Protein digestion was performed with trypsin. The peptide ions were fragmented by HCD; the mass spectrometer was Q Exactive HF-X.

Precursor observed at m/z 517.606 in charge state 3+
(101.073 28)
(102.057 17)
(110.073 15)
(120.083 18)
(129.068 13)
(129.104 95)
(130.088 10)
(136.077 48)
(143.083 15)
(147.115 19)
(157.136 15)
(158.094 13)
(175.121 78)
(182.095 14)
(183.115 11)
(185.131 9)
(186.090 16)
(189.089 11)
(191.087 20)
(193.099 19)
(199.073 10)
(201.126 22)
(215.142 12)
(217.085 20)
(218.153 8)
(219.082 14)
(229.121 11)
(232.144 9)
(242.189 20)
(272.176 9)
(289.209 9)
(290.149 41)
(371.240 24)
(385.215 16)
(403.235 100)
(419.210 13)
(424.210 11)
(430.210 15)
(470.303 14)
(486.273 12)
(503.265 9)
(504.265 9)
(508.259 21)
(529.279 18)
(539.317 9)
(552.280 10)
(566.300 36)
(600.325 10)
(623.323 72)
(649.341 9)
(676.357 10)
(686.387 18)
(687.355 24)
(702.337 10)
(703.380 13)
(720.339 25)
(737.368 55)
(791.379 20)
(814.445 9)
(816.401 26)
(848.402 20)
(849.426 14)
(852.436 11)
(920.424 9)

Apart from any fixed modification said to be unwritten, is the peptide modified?
No, there is none to report.

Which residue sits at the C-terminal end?
That is arginine (R).

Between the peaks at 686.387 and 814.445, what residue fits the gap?
Delta = 128.058; match: glutamine (Q) (residue mass 128.059).

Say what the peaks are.
mz,ion
101.073,imm Q
102.057,imm E
136.077,imm Y
158.094,y1-NH3
175.121,y1
189.089,internal-SE-CO
199.073,internal-SE-H2O
201.126,internal-EV-CO
217.085,internal-SE
229.121,internal-EV
242.189,b2
290.149,y2
403.235,y3
424.210,y7-H2O²⁺
470.303,b4
566.300,y4
623.323,y5
686.387,b6
720.339,y6-NH3
737.368,y6
814.445,b7
848.402,y7-NH3

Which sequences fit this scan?
LKEVSEQNGYIDR [98%]

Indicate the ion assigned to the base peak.
You are looking at y3 at m/z 403.235, which corresponds to the last 3 residues (IDR), charge 1+.